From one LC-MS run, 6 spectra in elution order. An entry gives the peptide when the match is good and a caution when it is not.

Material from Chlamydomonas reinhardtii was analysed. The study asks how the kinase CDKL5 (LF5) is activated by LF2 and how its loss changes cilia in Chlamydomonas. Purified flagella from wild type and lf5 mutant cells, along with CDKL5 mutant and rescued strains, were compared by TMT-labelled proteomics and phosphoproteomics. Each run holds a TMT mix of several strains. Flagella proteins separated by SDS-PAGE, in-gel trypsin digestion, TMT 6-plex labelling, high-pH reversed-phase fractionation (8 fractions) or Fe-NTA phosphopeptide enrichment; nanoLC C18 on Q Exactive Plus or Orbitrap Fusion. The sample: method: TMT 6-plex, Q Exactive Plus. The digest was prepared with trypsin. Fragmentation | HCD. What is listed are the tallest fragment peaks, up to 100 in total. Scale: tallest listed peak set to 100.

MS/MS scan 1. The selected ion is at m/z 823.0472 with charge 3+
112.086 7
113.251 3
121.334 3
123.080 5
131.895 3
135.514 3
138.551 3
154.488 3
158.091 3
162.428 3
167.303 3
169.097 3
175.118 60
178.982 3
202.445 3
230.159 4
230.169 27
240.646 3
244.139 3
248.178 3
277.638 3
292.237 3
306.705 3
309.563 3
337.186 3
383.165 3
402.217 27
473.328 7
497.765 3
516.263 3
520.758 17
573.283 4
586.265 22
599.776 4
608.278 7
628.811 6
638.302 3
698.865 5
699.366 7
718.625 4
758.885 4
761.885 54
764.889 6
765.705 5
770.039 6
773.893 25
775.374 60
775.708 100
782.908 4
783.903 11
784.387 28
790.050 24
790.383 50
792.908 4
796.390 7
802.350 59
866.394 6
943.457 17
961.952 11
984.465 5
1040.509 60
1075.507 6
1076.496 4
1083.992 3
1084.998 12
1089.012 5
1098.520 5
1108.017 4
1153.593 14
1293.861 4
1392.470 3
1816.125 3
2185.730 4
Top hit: [TMT6plex]-GDGGGGGDTS[Phospho]SRLPPAAAGSAQDR selected as M+1
ID confidence: 0.75
Competing matches: [TMT6plex]-GDGGGGGDT[Phospho]SSRLPPAAAGSAQDR selected as M+1 (0.20)
Same sequence; the site is what is uncertain.
Protein match: Ion transport domain-containing protein (CHLRE_09g397142v5, A0A2K3DEN8)
Location: 1661-1684
Marked peaks for the leading candidate:
m/z 775.374: y8+
m/z 175.118: y1+
m/z 1040.509: y11+
m/z 802.350: b8+
m/z 790.383: prec-H3PO4+++ isotope
m/z 230.169: whole tag
m/z 402.217: b2+
m/z 790.050: prec-H3PO4+++
m/z 520.758: y11++
m/z 943.457: y10+
m/z 1153.593: y12+
m/z 783.903: y16-H3PO4++
m/z 112.086: immonium R-NH3
m/z 699.366: y14++ isotope
m/z 608.278: b12-H3PO4++
m/z 698.865: y14++
m/z 573.283: b5+
m/z 158.091: y1-NH3+
m/z 516.263: b4+
m/z 244.139: int SR
m/z 169.097: int PA
m/z 337.186: int PPAA

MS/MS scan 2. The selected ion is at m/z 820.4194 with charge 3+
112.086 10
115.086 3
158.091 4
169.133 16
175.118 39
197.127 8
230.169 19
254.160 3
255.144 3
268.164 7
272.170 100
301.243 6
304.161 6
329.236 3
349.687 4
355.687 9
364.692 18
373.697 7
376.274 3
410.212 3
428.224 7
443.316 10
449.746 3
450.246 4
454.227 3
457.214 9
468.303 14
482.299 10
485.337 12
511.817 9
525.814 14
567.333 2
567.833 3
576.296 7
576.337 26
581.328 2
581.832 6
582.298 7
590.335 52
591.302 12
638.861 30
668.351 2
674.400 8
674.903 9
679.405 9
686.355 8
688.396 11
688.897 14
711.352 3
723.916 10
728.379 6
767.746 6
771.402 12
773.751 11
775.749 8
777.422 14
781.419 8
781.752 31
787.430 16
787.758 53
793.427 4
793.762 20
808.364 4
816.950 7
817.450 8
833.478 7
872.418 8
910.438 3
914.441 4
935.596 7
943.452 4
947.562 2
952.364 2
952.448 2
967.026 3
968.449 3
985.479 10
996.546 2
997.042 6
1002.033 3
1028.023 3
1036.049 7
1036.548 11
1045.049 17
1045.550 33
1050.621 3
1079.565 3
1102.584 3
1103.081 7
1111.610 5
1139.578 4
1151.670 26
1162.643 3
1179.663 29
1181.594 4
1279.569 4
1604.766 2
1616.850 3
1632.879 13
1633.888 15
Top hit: [TMT6plex]-VRPGGPGLSEPVAADSGRSS[Phospho]PR selected as M+1
ID confidence: 0.95
Chemical formula: C97[13C]4H170N32[15N]O36P
Protein match: Presenilin (CHLRE_02g078858v5, A0A2K3E0E4)
Location: 442-463
Marked peaks:
m/z 272.170: y2+
m/z 590.335: b10++
m/z 175.118: y1+
m/z 1045.550: b20-H3PO4++ isotope
m/z 638.861: b11++
m/z 1179.663: b10+
m/z 1151.670: a10+
m/z 230.169: whole tag
m/z 364.692: y7-H3PO4++
m/z 1045.049: b20-H3PO4++
m/z 169.133: int PV-CO
m/z 1633.888: b15+ isotope
m/z 525.814: b9++
m/z 688.897: b12++ isotope
m/z 1632.879: b15+
m/z 591.302: y12-H3PO4++
m/z 485.337: b2+
m/z 688.396: b12++
m/z 112.086: immonium R-NH3
m/z 482.299: b8++
m/z 985.479: y10-H3PO4+
m/z 723.916: b13++
m/z 679.405: b5-NH3+
m/z 817.450: b15++ isotope
m/z 197.127: int PV
m/z 268.164: int PGL
m/z 833.478: b7-NH3+
m/z 816.950: b15++
m/z 428.224: y4-H3PO4+
m/z 581.832: b10-H2O++ isotope
m/z 301.243: a1+
m/z 728.379: y7-H3PO4+
m/z 914.441: y9-H3PO4+
m/z 1181.594: y12-H3PO4+
m/z 158.091: y1-NH3+
m/z 1279.569: y12+
m/z 1162.643: b10-NH3+
m/z 967.026: b18++
m/z 1050.621: b9+
m/z 255.144: y2-NH3+
m/z 1002.033: b19-NH3++
m/z 254.160: y2-H2O+
m/z 329.236: b1+
m/z 454.227: int PVAAD
m/z 581.328: b10-H2O++

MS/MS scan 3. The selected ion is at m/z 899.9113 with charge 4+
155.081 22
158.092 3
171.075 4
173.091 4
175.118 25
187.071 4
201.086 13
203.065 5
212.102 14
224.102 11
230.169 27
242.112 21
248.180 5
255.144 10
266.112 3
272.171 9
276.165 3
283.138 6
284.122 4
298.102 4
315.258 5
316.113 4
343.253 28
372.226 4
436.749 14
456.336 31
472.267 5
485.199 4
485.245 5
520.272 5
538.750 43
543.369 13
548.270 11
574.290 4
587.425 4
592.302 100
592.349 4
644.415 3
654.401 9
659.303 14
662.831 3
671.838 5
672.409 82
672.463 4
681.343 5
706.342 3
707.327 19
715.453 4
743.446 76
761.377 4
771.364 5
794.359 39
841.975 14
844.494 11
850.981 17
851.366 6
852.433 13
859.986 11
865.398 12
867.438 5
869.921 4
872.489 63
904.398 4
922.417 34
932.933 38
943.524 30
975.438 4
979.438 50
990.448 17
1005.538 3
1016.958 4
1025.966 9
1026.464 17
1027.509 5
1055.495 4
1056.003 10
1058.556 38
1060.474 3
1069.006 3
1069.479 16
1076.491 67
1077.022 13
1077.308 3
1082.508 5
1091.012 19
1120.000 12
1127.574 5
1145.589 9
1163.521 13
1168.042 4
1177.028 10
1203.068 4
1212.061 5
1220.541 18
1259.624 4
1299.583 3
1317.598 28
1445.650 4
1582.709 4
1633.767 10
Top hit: [TMT6plex]-LISEAEADSNTSADGS[Phospho]RHGAPGSPGGASDGGTTTR selected as M+1
ID confidence: 0.99
Chemical formula: C137[13C]4H229N45[15N]O62P
Protein match: PAS domain-containing protein (CHLRE_08g362050v5, A0A2K3DGK9)
Location: 815-849
Marked peaks:
m/z 592.302: y6+
m/z 672.409: b4+
m/z 743.446: b5+
m/z 1076.491: y12+
m/z 872.489: b6+
m/z 979.438: y11+
m/z 538.750: y12++
m/z 794.359: y8+
m/z 932.933: y21-H3PO4++
m/z 1058.556: b8+
m/z 922.417: y10+
m/z 456.336: b2+
m/z 943.524: b7+
m/z 343.253: b1+
m/z 1317.598: y15+
m/z 230.169: whole tag
m/z 175.118: y1+
m/z 155.081: int PG
m/z 242.112: int PGS
m/z 707.327: y7+
m/z 1091.012: b20-H3PO4++
m/z 1220.541: y14+
m/z 990.448: y22-H3PO4++
m/z 1026.464: y23-H3PO4++ isotope
m/z 1069.479: y24-H3PO4++
m/z 212.102: int PGG
m/z 659.303: y15++
m/z 1163.521: y13+
m/z 201.086: int EA
m/z 543.369: b3+
m/z 1120.000: y25-H3PO4++
m/z 865.398: y9+
m/z 224.102: int PGS-H2O
m/z 844.494: a6+
m/z 1177.028: y26-H3PO4++
m/z 1633.767: b14+
m/z 1056.003: b19-H3PO4++ isotope
m/z 1025.966: y23-H3PO4++
m/z 1145.589: b9+
m/z 654.401: b4-H2O+
m/z 283.138: int GAPG
m/z 315.258: a1+
m/z 203.065: int DS
m/z 1127.574: b9-H2O+
m/z 1445.650: y17+
m/z 1582.709: y18+
m/z 173.091: int EA-CO
m/z 298.102: int EAD-H2O
m/z 1259.624: b10+
m/z 316.113: int EAD
m/z 485.199: int PGGASD
m/z 715.453: a5+
m/z 1055.495: b19-H3PO4++
m/z 187.071: int AD
m/z 574.290: y6-H2O+
m/z 644.415: a4+
m/z 1299.583: y15-H2O+
m/z 276.165: y2+
m/z 158.092: y1-NH3+

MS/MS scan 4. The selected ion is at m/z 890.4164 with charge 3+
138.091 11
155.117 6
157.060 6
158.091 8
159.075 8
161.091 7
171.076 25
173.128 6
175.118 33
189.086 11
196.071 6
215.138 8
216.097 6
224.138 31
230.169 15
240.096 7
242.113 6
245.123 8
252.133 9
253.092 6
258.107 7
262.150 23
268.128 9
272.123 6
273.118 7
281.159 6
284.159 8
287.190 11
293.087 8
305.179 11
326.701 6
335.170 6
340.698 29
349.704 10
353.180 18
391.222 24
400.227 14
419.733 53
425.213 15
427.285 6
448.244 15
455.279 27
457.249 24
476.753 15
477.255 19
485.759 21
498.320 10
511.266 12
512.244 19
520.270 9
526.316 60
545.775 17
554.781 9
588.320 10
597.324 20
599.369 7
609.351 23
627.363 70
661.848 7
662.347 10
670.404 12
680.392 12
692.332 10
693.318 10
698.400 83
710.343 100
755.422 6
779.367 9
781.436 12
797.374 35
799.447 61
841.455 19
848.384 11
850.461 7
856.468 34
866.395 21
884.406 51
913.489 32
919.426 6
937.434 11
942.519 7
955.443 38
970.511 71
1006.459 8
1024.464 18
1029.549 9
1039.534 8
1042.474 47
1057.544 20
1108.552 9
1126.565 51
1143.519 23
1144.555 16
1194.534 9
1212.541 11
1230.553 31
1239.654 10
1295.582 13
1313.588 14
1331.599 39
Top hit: [TMT6plex]-GPAATATGGGSS[Phospho]ITSTSASSPTSYSR selected as M+1
ID confidence: 0.50
Competing matches: [TMT6plex]-GPAATATGGGSSIT[Phospho]STSASSPTSYSR selected as M+1 (0.25); [TMT6plex]-GPAATATGGGS[Phospho]SITSTSASSPTSYSR selected as M+1 (0.15)
Same sequence; the site is what is uncertain.
Protein match: Uncharacterized protein (CHLRE_08g367250v5, A0A2K3DGY1)
Location: 1051-1076
Marked peaks for the leading candidate:
m/z 710.343: y6+
m/z 698.400: b6+
m/z 970.511: b10+
m/z 627.363: b5+
m/z 799.447: b7+
m/z 526.316: b4+
m/z 1126.565: b12-H3PO4+
m/z 884.406: y8+
m/z 1042.474: y10+
m/z 1331.599: y13+
m/z 955.443: y9+
m/z 797.374: y7+
m/z 856.468: b8+
m/z 175.118: y1+
m/z 913.489: b9+
m/z 1230.553: y12+
m/z 455.279: b3+
m/z 171.076: int TS-H2O
m/z 1143.519: y11+
m/z 262.150: y2+
m/z 609.351: b5-H2O+
m/z 866.395: y8-H2O+
m/z 1057.544: b11+
m/z 512.244: y4+
m/z 1024.464: y10-H2O+
m/z 230.169: whole tag
m/z 425.213: y3+
m/z 1313.588: y13-H2O+
m/z 680.392: b6-H2O+
m/z 781.436: b7-H2O+
m/z 670.404: a6+
m/z 1212.541: y12-H2O+
m/z 287.190: b1+
m/z 189.086: int TS
m/z 937.434: y9-H2O+
m/z 692.332: y6-H2O+
m/z 693.318: y6-NH3+
m/z 498.320: a4+
m/z 1239.654: b13-H3PO4+
m/z 779.367: y7-H2O+
m/z 1029.549: a11+
m/z 159.075: int TG
m/z 158.091: y1-NH3+
m/z 1039.534: b11-H2O+
m/z 245.123: y2-NH3+
m/z 215.138: int IT
m/z 599.369: a5+
m/z 161.091: int TS-CO
m/z 942.519: a10+
m/z 273.118: int TGGG
m/z 272.123: int SSP
m/z 216.097: int TGG
m/z 427.285: a3+

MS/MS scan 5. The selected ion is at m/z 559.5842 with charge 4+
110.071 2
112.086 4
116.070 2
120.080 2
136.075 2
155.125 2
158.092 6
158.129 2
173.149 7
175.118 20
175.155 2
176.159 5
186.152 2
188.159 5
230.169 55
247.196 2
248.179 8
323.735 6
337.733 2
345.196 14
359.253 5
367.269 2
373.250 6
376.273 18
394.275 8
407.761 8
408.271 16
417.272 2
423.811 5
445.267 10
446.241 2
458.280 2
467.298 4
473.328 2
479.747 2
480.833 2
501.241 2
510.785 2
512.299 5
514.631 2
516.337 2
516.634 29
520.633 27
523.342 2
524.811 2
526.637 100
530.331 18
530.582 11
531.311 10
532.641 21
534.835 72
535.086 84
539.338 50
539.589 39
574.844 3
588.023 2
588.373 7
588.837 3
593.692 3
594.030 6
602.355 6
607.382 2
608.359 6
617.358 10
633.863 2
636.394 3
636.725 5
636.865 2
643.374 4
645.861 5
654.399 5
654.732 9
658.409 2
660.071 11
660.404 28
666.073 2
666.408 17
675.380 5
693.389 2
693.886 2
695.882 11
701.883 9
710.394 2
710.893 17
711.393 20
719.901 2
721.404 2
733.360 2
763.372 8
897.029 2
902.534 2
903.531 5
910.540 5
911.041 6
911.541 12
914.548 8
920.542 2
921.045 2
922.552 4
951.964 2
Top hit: [TMT6plex]-SK[TMT6plex]AS[Phospho]FSQNLK[TMT6plex]K[TMT6plex] selected as M+1
ID confidence: 0.85
Chemical formula: C86[13C]16H173N20[15N]4O28P
Protein match: Ion transport domain-containing protein (CHLRE_10g434600v5, A0A2K3DA34)
Location: 1201-1211
Marked peaks:
m/z 535.086: prec-H3PO4++++ isotope
m/z 534.835: prec-H3PO4++++
m/z 230.169: whole tag
m/z 376.273: y1+
m/z 407.761: b4-H3PO4++
m/z 588.373: y6++
m/z 373.250: b3++
m/z 645.861: b8-H3PO4++
m/z 423.811: y3++
m/z 588.837: b7-H3PO4++
m/z 120.080: immonium F
m/z 337.733: b2++
m/z 524.811: b6-H3PO4++
m/z 367.269: y2++
m/z 480.833: y4++

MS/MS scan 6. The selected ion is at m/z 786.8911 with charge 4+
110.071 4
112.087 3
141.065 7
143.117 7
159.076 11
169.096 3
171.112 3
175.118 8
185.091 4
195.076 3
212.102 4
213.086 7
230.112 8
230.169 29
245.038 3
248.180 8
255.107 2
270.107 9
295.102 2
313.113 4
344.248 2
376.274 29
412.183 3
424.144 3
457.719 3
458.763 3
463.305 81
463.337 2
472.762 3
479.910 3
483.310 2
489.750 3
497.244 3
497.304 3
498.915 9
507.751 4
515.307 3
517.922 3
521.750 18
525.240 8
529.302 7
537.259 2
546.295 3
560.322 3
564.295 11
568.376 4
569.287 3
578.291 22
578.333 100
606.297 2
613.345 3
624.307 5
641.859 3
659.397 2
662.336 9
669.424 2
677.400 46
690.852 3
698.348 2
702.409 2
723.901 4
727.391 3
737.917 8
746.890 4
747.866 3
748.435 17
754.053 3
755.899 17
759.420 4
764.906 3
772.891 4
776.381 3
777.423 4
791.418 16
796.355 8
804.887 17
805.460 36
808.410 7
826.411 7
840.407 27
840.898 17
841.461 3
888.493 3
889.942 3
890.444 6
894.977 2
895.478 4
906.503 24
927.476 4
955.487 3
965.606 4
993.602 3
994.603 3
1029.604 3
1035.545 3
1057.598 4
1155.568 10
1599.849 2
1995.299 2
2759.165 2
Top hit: [TMT6plex]-RLS[Phospho]TM[Oxidation]QLPAGGGGGAVGDGTETGAVDSK[TMT6plex] selected as M+1
ID confidence: 0.65
Competing matches: [TMT6plex]-RLST[Phospho]M[Oxidation]QLPAGGGGGAVGDGTETGAVDSK[TMT6plex] selected as M+1 (0.35)
Same sequence; the site is what is uncertain.
Protein match: PAS domain-containing protein (CHLRE_08g362050v5, A0A2K3DGK9)
Location: 2803-2830
Marked peaks for the leading candidate:
m/z 578.333: y3+
m/z 463.305: y2+
m/z 677.400: y4+
m/z 805.460: y6+
m/z 230.169: whole tag
m/z 376.274: y1+
m/z 840.407: b15++
m/z 906.503: y7+
m/z 578.291: b7++
m/z 521.750: b6++
m/z 804.887: b14++
m/z 748.435: y5+
m/z 755.899: b14-H3PO4++
m/z 791.418: b15-H3PO4++
m/z 159.076: int GT
m/z 1155.568: b7+
m/z 662.336: b9++
m/z 230.112: int TGA
m/z 141.065: int GT-H2O
m/z 529.302: b7-H3PO4++
m/z 143.117: int AV-CO
m/z 890.444: b16++ isotope
m/z 1057.598: b7-H3PO4+
m/z 568.376: b3-H3PO4+
m/z 212.102: int TGA-H2O
m/z 472.762: b6-H3PO4++
m/z 112.087: immonium R-NH3
m/z 560.322: y3-H2O+
m/z 1035.545: y8+
m/z 169.096: int PA
m/z 171.112: int AV
m/z 641.859: b10-H3PO4++
m/z 690.852: b10++
m/z 776.381: b13++
m/z 727.391: b13-H3PO4++
m/z 747.866: b12++
m/z 457.719: b5++
m/z 955.487: b19-H3PO4++
m/z 613.345: b9-H3PO4++
m/z 569.287: b7-H2O++
m/z 888.493: y7-H2O+
m/z 889.942: b16++
m/z 669.424: b4-H3PO4+
m/z 659.397: y4-H2O+